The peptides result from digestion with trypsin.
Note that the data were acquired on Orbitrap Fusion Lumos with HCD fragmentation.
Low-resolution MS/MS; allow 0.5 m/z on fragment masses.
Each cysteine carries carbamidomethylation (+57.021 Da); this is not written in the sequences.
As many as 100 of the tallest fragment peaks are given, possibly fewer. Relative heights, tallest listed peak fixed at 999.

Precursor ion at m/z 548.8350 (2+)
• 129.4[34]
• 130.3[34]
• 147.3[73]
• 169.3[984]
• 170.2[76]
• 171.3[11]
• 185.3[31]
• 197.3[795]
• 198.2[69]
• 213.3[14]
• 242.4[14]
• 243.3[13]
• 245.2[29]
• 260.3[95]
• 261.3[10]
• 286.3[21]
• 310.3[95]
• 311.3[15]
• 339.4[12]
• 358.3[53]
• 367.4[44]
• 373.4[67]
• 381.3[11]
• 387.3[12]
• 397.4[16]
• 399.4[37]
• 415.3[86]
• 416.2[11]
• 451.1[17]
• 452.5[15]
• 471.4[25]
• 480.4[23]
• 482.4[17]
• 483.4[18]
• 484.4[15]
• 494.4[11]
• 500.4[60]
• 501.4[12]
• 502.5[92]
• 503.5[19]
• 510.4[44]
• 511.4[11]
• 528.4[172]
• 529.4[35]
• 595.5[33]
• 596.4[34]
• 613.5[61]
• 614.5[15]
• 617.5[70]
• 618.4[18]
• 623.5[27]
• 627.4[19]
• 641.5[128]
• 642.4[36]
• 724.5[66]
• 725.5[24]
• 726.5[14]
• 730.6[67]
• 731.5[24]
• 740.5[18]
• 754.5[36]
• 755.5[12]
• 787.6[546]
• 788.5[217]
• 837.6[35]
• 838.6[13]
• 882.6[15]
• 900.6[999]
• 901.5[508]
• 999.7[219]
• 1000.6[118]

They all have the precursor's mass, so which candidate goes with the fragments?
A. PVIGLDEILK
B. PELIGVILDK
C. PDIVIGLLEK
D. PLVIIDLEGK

Pick A, PVIGLDEILK. The matched b and y ions number 18 for A, 4 for B, 6 for C and 5 for D.

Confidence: near certain, 99%
Assigned peaks: 130.3 = y1-NH3; 147.3 = y1; 169.3 = a2; 197.3 = b2; 260.3 = y2; 310.3 = b3; 367.4 = b4; 373.4 = y3; 480.4 = b5; 500.4 = y9++; 502.5 = y4; 503.5 = y4 isotope; 595.5 = b6; 617.5 = y5; 618.4 = y5 isotope; 724.5 = b7; 725.5 = b7 isotope; 730.6 = y6; 731.5 = y6 isotope; 787.6 = y7; 788.5 = y7 isotope; 837.6 = b8; 838.6 = b8 isotope; 900.6 = y8; 901.5 = y8 isotope; 999.7 = y9; 1000.6 = y9 isotope